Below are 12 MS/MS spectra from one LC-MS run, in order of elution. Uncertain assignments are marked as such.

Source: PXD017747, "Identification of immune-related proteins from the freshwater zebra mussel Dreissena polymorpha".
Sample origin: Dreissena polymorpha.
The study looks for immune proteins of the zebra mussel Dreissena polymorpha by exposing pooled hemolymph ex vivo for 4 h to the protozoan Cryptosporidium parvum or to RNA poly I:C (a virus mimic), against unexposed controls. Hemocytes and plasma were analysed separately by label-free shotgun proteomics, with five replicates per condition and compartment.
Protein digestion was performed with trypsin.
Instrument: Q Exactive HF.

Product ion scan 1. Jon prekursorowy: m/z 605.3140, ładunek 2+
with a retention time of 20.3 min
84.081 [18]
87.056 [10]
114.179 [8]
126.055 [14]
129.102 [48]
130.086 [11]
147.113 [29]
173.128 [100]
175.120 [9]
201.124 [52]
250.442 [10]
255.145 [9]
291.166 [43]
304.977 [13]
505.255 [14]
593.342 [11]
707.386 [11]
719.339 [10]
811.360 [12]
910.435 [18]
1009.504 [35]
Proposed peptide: SIVVH(cam)NPDGSK
Est. probability: 0.75
Peak annotations:
147.113 → y1
291.166 → y3
811.360 → y7
910.435 → y8
1009.504 → y9
505.255 → y9 2+
201.124 → b2
593.342 → b5
707.386 → b6
129.102 → y1-H2O
130.086 → y1-NH3
173.128 → a2
84.081 → imm(K-NH3)
87.056 → imm(N)

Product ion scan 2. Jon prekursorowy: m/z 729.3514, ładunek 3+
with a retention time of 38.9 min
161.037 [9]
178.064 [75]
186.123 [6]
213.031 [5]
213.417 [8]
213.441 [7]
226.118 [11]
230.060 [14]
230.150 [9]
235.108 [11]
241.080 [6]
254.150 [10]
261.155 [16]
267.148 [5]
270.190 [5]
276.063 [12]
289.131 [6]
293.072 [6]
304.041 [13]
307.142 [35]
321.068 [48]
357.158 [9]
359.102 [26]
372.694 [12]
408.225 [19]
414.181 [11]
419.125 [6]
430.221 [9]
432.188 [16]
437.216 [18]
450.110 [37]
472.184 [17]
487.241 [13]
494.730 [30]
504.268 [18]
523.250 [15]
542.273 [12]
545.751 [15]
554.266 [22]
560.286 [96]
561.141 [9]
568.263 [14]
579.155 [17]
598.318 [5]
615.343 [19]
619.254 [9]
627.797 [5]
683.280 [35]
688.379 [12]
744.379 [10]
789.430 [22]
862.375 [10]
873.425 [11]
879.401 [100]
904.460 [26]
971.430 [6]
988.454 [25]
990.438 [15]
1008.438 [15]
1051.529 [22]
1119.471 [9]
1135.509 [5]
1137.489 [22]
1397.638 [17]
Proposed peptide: RLC(cam)GKEEDFFDTKPGVC(cam)K
Est. probability: 0.75
Peak annotations:
307.142 → y2
560.286 → y5
688.379 → y6
789.430 → y7
904.460 → y8
1051.529 → y9
270.190 → b2
430.221 → b3
487.241 → b4
615.343 → b5
744.379 → b6
372.694 → b6 2+
873.425 → b7
437.216 → b7 2+
988.454 → b8
494.730 → b8 2+
1135.509 → b9
568.263 → b9 2+
1397.638 → b11
289.131 → y2-H2O
598.318 → b5-NH3
971.430 → b8-NH3
254.150 → internal-PGV
414.181 → internal-PGVC(cam)

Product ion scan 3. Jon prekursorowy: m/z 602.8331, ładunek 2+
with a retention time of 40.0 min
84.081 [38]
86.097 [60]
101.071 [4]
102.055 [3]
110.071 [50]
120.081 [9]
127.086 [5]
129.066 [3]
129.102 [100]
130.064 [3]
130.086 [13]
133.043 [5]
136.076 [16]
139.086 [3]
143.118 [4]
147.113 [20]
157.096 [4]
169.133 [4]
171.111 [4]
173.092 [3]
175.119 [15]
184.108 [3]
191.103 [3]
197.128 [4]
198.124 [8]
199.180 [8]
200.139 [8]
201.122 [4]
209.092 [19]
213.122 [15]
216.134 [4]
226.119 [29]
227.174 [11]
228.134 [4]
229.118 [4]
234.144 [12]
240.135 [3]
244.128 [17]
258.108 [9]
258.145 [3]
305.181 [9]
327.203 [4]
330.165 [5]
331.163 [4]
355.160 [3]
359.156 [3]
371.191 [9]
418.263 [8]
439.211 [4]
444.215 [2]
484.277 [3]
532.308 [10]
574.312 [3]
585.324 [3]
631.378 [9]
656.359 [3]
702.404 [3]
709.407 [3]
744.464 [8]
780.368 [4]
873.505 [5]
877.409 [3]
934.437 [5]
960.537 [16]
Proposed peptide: DKSELVNLASK via the M+1 peak
Est. probability: 0.99
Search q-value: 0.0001
Taxon: Dreissena polymorpha
Peak annotations:
147.113 → y1
234.144 → y2
305.181 → y3
418.263 → y4
532.308 → y5
631.378 → y6
744.464 → y7
873.505 → y8
960.537 → y9
244.128 → b2
331.163 → b3
129.102 → y1-H2O
130.086 → y1-NH3
258.145 → y5-NH3 2+
226.119 → b2-H2O
216.134 → a2
327.203 → internal-LVN
330.165 → internal-SEL
84.081 → imm(K-NH3)
86.097 → imm(L/I)
102.055 → imm(E)

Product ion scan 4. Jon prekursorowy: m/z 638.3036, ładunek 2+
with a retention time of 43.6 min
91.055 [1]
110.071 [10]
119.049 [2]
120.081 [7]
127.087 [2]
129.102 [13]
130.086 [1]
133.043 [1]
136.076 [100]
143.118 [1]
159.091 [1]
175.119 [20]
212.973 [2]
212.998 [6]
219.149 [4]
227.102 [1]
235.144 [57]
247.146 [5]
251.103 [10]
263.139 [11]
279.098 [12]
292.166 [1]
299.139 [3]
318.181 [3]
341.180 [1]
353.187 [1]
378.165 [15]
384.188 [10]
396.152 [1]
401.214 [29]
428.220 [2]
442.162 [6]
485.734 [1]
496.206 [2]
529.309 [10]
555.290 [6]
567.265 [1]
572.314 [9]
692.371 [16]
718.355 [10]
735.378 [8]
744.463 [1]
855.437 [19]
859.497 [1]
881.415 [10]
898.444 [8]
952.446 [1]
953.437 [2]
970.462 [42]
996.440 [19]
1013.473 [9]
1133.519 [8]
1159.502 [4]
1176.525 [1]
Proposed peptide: (carb)-VYDYYKPER
Est. probability: 0.35
Alternatives: VYDYYK(carb)PER (0.35)
The doubt is over which residue is modified.
Peak annotations for the leading candidate:
175.119 → y1
401.214 → y3
529.309 → y4
692.371 → y5
855.437 → y6
428.220 → y6 2+
970.462 → y7
485.734 → y7 2+
1133.519 → y8
567.265 → y8 2+
384.188 → y3-NH3
952.446 → y7-H2O
953.437 → y7-NH3
227.102 → internal-PE
251.103 → internal-YD-CO
279.098 → internal-YD
292.166 → internal-YK
442.162 → internal-YDY
136.076 → imm(Y)

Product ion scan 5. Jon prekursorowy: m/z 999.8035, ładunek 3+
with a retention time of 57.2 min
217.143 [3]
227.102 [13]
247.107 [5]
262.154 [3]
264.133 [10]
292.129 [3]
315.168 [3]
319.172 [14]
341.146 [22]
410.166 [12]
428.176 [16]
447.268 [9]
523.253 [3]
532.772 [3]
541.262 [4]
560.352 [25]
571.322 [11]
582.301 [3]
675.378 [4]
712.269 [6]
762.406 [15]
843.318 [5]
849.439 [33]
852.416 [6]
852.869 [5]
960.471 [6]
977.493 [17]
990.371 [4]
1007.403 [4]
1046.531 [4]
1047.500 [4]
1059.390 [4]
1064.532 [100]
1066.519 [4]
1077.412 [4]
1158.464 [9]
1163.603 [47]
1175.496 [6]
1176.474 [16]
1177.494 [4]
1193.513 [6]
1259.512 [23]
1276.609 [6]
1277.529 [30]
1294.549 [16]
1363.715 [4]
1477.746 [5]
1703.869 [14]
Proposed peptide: ENTLFRNMAAHDLGC(cam)GAGGGTNSEEIFK via the M+1 peak
Est. probability: 0.30
Peak annotations:
541.262 → y10 2+

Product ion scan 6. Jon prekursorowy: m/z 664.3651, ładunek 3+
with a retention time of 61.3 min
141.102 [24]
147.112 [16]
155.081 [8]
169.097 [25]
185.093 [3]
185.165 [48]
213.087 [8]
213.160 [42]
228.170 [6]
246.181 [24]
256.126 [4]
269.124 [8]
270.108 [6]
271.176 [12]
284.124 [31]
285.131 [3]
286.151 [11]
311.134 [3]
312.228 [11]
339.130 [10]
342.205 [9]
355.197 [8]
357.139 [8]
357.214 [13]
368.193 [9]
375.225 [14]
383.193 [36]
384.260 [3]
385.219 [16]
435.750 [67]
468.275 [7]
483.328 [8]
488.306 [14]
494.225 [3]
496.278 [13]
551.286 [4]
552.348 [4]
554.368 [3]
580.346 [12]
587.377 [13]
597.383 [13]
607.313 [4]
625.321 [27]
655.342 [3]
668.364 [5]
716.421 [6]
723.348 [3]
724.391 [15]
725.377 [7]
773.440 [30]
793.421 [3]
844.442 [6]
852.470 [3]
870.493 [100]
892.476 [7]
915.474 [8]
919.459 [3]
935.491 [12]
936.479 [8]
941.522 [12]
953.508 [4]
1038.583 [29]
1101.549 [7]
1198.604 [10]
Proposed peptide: VIVK(carb)NPDGSPAPGEVIEVK
Est. probability: 0.90
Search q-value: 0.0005
Taxon: Dreissena polymorpha
Peak annotations:
147.112 → y1
246.181 → y2
375.225 → y3
488.306 → y4
587.377 → y5
716.421 → y6
773.440 → y7
870.493 → y8
435.750 → y8 2+
941.522 → y9
1038.583 → y10
213.160 → b2
312.228 → b3
483.328 → b4
953.508 → b9
228.170 → y2-H2O
357.214 → y3-H2O
580.346 → b5-NH3
935.491 → b9-H2O
936.479 → b9-NH3
185.165 → a2
141.102 → internal-PA-CO
155.081 → internal-PG
169.097 → internal-PA
185.093 → internal-SP
213.087 → internal-PD
270.108 → internal-PDG
271.176 → internal-VK(carb)
284.124 → internal-PGE
286.151 → internal-K(carb)N
342.205 → internal-EVI
357.139 → internal-PDGS
383.193 → internal-PGEV
384.260 → internal-IVK(carb)
385.219 → internal-VK(carb)N
496.278 → internal-PGEVI
551.286 → internal-PAPGEV
625.321 → internal-PGEVIE

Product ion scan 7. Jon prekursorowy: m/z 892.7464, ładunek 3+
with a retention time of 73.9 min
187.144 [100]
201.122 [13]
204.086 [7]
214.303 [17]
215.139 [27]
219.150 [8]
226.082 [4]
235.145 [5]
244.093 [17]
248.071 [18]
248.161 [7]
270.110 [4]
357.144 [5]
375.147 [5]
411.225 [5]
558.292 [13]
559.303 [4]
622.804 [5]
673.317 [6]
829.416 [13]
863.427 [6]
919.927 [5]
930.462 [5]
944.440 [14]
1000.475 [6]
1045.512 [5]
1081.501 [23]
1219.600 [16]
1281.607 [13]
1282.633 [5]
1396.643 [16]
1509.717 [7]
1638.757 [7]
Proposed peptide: TLSC(cam)SSEASIEIDSLHDGVDFYTK via the M+2 peak
Est. probability: 0.99
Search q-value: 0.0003
Taxon: Dreissena polymorpha
Peak annotations:
248.161 → y2
411.225 → y3
558.292 → y4
673.317 → y5
829.416 → y7
944.440 → y8
1081.501 → y9
1281.607 → y11
1396.643 → y12
1509.717 → y13
1638.757 → y14
919.927 → y16 2+
215.139 → b2
187.144 → a2
201.122 → internal-LS
248.071 → internal-SC(cam)

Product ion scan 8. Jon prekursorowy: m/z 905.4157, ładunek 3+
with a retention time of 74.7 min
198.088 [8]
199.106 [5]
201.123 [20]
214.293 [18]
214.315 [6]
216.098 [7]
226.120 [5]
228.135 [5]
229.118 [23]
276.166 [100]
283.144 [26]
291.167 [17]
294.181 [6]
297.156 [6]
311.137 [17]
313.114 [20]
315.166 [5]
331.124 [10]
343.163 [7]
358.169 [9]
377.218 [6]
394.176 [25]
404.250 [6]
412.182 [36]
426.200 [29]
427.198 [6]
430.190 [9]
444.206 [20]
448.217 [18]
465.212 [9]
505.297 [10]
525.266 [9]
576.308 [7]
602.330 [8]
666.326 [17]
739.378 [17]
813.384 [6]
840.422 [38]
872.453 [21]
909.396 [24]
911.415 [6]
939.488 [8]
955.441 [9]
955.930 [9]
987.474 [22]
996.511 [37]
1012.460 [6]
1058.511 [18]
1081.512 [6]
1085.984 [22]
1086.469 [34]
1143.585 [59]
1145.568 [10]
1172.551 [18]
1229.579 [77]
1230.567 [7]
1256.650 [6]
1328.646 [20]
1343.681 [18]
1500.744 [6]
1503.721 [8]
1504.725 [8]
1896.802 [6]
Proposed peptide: IDNTVFDGC(cam)STC(cam)SIFGVTYKGDTR via the M+1 peak
Est. probability: 0.99
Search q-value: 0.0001
Taxon: Dreissena polymorpha
Peak annotations:
276.166 → y2
448.217 → y4
576.308 → y5
739.378 → y6
840.422 → y7
939.488 → y8
996.511 → y9
1143.585 → y10
1256.650 → y11
1343.681 → y12
1503.721 → y13
1012.460 → y18 2+
1085.984 → y19 2+
229.118 → b2
343.163 → b3
444.206 → b4
216.098 → y4-NH3 2+
426.200 → b4-H2O
525.266 → b5-H2O
201.123 → a2
315.166 → a3
313.114 → internal-DNT-H2O
331.124 → internal-DNT
430.190 → internal-DNTV
1504.725 → y13 iso1

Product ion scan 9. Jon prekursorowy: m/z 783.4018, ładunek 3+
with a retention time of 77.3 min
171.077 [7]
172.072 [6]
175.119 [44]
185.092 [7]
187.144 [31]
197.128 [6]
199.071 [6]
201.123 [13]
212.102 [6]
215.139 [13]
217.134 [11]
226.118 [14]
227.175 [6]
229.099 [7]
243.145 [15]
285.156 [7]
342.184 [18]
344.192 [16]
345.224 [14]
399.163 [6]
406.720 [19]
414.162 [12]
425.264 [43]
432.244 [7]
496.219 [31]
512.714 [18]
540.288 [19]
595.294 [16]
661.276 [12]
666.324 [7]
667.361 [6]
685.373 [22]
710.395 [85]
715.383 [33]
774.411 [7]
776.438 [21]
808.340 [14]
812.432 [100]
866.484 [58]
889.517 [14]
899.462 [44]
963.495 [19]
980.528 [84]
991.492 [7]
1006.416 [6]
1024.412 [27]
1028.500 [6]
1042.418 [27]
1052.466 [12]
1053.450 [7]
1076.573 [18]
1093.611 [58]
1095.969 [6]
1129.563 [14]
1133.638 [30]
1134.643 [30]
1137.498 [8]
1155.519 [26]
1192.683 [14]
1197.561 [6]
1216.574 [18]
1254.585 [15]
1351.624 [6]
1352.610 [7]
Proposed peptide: EGFKGC(cam)FESLVINGVGIDLHR via the M+1 peak
Est. probability: 0.90
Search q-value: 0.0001
Taxon: Dreissena polymorpha
Peak annotations:
175.119 → y1
425.264 → y3
540.288 → y4
710.395 → y6
866.484 → y8
980.528 → y9
1093.611 → y10
1192.683 → y11
1155.519 → b10
1254.585 → b11
963.495 → y9-NH3
661.276 → b6-H2O
808.340 → b7-H2O
1024.412 → b9-H2O
512.714 → b9-H2O 2+
1137.498 → b10-H2O
172.072 → internal-NG
201.123 → internal-SL
285.156 → internal-ING

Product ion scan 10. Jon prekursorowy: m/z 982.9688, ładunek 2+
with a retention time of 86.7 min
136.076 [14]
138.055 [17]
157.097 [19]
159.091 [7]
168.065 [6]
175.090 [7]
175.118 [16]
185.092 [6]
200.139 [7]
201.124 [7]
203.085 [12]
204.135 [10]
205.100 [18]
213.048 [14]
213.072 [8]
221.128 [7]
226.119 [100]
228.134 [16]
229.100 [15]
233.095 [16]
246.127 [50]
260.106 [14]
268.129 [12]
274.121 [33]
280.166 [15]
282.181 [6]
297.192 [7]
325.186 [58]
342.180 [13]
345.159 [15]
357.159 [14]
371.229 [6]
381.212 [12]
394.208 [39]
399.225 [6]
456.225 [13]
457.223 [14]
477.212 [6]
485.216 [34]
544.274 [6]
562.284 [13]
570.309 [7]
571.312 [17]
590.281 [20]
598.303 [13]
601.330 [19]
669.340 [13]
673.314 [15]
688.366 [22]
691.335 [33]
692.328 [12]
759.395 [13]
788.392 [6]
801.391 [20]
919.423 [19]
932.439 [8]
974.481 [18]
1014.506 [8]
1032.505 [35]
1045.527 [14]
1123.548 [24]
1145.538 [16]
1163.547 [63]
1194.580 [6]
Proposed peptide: TPSIYEPMIMPQVC(cam)IAN via the M+1 peak
Est. probability: 0.99
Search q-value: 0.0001
Taxon: Dreissena polymorpha
Peak annotations:
477.212 → y4
801.391 → y7
932.439 → y8
1045.527 → y9
399.225 → b4
562.284 → b5
691.335 → b6
788.392 → b7
919.423 → b8
1032.505 → b9
1163.547 → b10
268.129 → b3-H2O
381.212 → b4-H2O
544.274 → b5-H2O
673.314 → b6-H2O
1014.506 → b9-H2O
1145.538 → b10-H2O
371.229 → a4
325.186 → internal-PQV
345.159 → internal-C(cam)IA
357.159 → internal-MPQ
456.225 → internal-MPQV
485.216 → internal-PQVC(cam)
590.281 → internal-PSIYE
598.303 → internal-PQVC(cam)I
669.340 → internal-PQVC(cam)IA
136.076 → imm(Y)

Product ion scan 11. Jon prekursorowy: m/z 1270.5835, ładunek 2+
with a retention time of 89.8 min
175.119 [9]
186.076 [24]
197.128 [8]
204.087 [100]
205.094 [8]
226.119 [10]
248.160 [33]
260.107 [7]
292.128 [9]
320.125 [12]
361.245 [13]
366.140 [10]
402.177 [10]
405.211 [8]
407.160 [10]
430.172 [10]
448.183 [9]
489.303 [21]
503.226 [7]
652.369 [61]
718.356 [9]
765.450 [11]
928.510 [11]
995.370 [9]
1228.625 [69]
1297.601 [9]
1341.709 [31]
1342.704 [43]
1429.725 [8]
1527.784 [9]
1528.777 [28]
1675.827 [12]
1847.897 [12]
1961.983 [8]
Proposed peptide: AGFGDMNGDFWLGNEYLYQLTK via the M+1 peak
Est. probability: 0.65
Alternatives: AGFGDMN(deam)GDFWLGNEYLYQLTK (0.20)
The 1 Da shift has two readings: isotope or deamidation.
Peak annotations for the leading candidate:
248.160 → y2
361.245 → y3
489.303 → y4
652.369 → y5
765.450 → y6
928.510 → y7
1228.625 → y10
1341.709 → y11
1527.784 → y12
448.183 → b5
430.172 → b5-H2O
995.370 → b10-NH3
292.128 → internal-YQ
320.125 → internal-FGD
405.211 → internal-LYQ
1342.704 → y11 iso1
1528.777 → y12 iso1

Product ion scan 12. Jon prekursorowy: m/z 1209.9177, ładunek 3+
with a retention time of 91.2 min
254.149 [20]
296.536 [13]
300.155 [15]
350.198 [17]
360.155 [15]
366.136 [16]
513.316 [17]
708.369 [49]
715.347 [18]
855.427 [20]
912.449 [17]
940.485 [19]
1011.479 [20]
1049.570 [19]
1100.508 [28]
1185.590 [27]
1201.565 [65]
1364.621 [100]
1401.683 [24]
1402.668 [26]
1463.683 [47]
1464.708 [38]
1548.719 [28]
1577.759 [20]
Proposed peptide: IEHGTVAFSSGVTDFPVGTFLVYTC(cam)EFGFELAK via the M+2 peak
Est. probability: 0.90
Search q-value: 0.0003
Taxon: Dreissena polymorpha
Peak annotations:
940.485 → y8
1100.508 → y9
1201.565 → y10
1364.621 → y11
1463.683 → y12
708.369 → b7
855.427 → b8
1185.590 → b12
1401.683 → b14
1548.719 → b15
1011.479 → b10-H2O
254.149 → internal-PVG
360.155 → internal-DFP